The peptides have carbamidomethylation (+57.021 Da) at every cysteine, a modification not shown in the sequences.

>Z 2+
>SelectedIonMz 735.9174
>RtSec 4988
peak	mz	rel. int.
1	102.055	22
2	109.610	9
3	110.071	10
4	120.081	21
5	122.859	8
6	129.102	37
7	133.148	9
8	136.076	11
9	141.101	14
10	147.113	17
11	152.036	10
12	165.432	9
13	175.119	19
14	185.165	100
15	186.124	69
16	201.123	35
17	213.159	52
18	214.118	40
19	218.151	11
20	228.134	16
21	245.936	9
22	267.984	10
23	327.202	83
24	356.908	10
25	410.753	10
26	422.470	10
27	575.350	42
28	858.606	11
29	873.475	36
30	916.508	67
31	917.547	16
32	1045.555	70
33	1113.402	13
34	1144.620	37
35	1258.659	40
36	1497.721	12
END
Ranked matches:
* VINVENNLSTIVR (99%)
Modifications: none; Explained intensity: 70%; Backbone bonds with an ion: 6 of 12; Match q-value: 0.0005; Taxon: Helicobacter pylori; Neutral mass: 1469.820 Da; Order not fixed by the main ion series: V1-I2, N6-L8, S9-V12
Ion assignments: 102.055 = imm. E, 175.119 = y(1), 185.165 = a(2), 186.124 = internal NV-CO, 201.123 = internal LS, 213.159 = b(2), 214.118 = internal NV, 228.134 = internal IN, 327.202 = b(3), 575.350 = y(5), 916.508 = y(8), 1045.555 = y(9), 1144.620 = y(10), 1258.659 = y(11)

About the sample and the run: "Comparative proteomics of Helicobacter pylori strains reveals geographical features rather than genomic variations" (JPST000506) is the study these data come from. The sample: organism: Helicobacter pylori. Proteins were digested with trypsin.